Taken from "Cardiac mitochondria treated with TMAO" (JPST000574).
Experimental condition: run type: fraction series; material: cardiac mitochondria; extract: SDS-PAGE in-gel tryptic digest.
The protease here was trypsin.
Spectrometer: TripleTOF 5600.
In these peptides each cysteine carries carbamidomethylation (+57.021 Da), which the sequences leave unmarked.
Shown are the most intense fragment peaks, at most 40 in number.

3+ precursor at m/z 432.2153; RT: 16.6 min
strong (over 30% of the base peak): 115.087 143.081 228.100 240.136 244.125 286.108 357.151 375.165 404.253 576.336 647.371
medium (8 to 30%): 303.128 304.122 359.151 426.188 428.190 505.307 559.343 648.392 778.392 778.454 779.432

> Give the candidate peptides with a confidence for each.
AAESSAMAATEKK
ID confidence: 99%
Competing matches: none

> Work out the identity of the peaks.
404.253	y3
505.307	y4
576.336	y5
647.371	y6
143.081	b2
359.151	b4
115.087	a2
244.125	a3

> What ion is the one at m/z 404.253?
The peak at m/z 404.253 is assigned to y3, which represents the last 3 residues (EKK), charge 1+.

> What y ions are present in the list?
y3, y4, y5 and y6.